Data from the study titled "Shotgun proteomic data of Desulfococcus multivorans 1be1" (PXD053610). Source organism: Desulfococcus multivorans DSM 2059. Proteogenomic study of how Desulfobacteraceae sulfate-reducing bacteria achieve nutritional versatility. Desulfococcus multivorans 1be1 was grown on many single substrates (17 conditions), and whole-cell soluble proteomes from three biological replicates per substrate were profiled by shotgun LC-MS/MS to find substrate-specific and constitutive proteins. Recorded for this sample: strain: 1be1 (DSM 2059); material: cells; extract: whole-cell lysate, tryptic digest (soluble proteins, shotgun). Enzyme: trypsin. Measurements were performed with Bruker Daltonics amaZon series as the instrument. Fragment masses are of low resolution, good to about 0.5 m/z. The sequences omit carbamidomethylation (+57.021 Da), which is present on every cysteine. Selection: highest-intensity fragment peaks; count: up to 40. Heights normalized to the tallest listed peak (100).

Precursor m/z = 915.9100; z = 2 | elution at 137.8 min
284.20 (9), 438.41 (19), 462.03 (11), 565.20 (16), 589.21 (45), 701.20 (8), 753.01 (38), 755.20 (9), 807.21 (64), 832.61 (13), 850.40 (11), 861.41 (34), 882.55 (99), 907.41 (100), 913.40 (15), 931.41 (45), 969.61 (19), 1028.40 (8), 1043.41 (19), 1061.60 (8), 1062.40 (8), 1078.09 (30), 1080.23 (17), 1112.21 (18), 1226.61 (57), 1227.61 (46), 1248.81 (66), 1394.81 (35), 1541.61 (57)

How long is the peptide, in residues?
Its length is 16 residues.

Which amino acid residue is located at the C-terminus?
That is arginine (R).

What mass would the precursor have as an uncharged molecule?
1829.805 Da, the result of (m/z minus 1.00728) times 2.

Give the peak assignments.
y7+ at 882.55, y14++ at 807.21, y10+ at 1226.61, y13+ at 1541.61, y10+ iso1 at 1227.61, b9-H2O+ at 931.41, y6+ at 753.01, y9+ at 1112.21, y4+ at 565.20, b8+ at 850.40, b7-H2O+ at 701.20, b10-NH3+ at 1061.60

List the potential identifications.
SMATTLNMVEGMQFDR, 99%